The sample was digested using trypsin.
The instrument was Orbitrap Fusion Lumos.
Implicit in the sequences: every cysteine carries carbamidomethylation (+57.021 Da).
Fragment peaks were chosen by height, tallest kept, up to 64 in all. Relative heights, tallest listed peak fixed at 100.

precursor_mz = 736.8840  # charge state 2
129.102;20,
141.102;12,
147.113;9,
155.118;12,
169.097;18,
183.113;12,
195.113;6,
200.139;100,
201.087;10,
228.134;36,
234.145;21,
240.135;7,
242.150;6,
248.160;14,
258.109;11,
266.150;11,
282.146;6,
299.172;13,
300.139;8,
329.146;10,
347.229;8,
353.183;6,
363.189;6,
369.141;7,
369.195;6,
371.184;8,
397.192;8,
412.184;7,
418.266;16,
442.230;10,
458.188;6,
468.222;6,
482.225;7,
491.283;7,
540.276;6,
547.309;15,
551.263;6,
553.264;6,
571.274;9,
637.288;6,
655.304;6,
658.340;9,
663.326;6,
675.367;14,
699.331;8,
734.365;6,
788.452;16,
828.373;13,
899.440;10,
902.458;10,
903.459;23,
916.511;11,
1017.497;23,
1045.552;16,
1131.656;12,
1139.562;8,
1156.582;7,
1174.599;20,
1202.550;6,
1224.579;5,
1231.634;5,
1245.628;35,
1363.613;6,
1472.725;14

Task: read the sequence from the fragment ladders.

Neutral mass 1471.753 Da (precursor m/z 736.8840, 2+).

y-ion ladder, read starting at the C-terminus, from H2O plus a proton (19.018):
y1 147.113: +128.095 = K
y2 234.145: +87.032 = S
y3 347.229: +113.084 = L/I
y4 418.266: +71.037 = A
y5 547.309: +129.043 = E
y6 675.367: +128.058 = Q
y7 788.452: +113.085 = L/I
y8 916.511: +128.059 = Q
y9 1045.552: +129.041 = E
y10 1174.599: +129.047 = E
y11 1245.628: +71.029 = A
Last y ion to MH+: 227.13 = possibly A + R, or L/I + N, or Q + V

Reading the b ions from the N-terminus, with a proton (1.007) as the start:
b2 228.134: +227.127 = possibly A + R, or L/I + N, or Q + V
b3 299.172: +71.038 = A

Together the steps give [227.127]AEEQLQEALSK, with each open stretch written as its mass. L = Leu or Ile.

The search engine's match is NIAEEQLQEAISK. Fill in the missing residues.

NI weighs 227.127, for the gap of 227.127.
The peptide's calculated mass is 1471.752 Da.

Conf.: 0.99
Fragment annotation: 200.139: a2, 228.134: b2, 1245.628: y11, 234.145: y2, 1174.599: y10, 129.102: y1-18, 1045.552: y9, 788.452: y7, 418.266: y4, 547.309: y5, 675.367: y6, 299.172: b3, 916.511: y8, 258.109: internal EQ, 329.146: internal QEA, 442.230: internal LQEA, 201.087: internal AE, 658.340: y6-17, 147.113: y1, 347.229: y3, 1156.582: y10-18, 242.150: internal QL, 282.146: b3-17, 458.188: internal AEEQ